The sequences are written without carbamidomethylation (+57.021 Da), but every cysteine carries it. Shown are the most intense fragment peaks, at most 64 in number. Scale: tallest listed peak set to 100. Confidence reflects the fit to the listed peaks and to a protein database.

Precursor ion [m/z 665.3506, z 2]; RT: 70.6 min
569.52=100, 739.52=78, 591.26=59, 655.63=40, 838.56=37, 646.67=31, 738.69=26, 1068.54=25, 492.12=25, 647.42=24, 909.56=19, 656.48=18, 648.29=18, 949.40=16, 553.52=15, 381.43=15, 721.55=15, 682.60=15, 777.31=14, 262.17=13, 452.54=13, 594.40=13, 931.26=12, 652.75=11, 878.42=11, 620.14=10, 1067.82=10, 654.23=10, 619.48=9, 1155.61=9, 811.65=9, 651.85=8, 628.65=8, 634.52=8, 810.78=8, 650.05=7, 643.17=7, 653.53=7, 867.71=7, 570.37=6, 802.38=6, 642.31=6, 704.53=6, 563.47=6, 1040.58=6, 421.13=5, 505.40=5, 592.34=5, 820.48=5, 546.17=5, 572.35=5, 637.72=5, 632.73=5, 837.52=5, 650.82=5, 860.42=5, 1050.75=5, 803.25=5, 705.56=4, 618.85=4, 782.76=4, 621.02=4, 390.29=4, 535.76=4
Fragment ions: 381.43 (y3), 452.54 (y4), 553.52 (y5), 682.60 (y6), 739.52 (y7), 838.56 (y8), 909.56 (y9), 1040.58 (y10), 594.40 (y11 2+), 421.13 (b4), 492.12 (b5), 591.26 (b6), 777.31 (b8), 878.42 (b9), 949.40 (b10), 820.48 (y8-H2O), 860.42 (b9-H2O), 262.17 (a3), 592.34 (b6 M+1)
Rank 1: AAFMAVGETALSR(+6.02)
Conf.: near certain, 99%
Could also be: n/a
Modifications: a heavy SILAC label on R13 | Monoisotopic mass: 1328.6854 Da | Error: +0.9 ppm | Explained intensity: 41% | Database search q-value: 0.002 | Organism: Saccharomyces cerevisiae | Precursor neutral mass: 1328.687 Da

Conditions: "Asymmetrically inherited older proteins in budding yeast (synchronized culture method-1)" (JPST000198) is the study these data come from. Sampled organism(s): Saccharomyces cerevisiae. Experimental condition: material: mother cells; treatment: alpha-factor synchronization; time: one cell cycle after G1 release; fraction: fraction 12. The digestion used trypsin. The experiment used LTQ Orbitrap as its mass spectrometer. Fragments were measured at unit resolution, so match them within 0.5 m/z.